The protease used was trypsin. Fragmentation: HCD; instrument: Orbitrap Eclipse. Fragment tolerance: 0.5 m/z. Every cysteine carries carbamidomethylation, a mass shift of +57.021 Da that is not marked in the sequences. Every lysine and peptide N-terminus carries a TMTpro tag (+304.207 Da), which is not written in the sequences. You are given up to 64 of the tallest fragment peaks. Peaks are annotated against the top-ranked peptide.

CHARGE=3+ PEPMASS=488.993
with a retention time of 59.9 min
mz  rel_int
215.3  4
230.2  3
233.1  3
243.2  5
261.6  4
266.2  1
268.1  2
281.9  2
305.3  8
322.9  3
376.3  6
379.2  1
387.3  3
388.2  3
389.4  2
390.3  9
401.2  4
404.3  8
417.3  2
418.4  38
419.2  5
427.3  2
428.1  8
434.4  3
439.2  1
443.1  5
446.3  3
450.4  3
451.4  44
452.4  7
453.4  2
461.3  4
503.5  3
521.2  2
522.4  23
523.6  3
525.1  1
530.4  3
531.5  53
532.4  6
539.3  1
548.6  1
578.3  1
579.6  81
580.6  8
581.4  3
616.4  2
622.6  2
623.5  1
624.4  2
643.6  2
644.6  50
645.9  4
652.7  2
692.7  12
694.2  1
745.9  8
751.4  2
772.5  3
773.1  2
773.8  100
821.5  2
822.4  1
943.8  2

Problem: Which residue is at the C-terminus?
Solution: That is lysine (K).

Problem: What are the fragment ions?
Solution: {"y1 +K": 451.4, "y2 +A": 522.4, "y3 +G": 579.6, "y4 +I": 692.7, "b1 +I": 418.4, "b2 +L": 531.5, "b3 +L": 644.6, "b4 +E": 773.8, "y1-NH3": 434.4, "a1": 390.3, "a2": 503.5, "b1 iso1": 419.2, "y1 iso1": 452.4, "y2 iso1": 523.6, "b2 iso1": 532.4, "y3 iso1": 580.6}

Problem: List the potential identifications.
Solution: ILLEIGAK
Estimated confidence: confident

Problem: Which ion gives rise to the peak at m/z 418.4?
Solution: The peak at m/z 418.4 is the ion b1, which here means the first residue (I), charge 1+.

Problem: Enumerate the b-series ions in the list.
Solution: b1, b2, b3 and b4.

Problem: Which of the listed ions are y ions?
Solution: y1, y2, y3 and y4.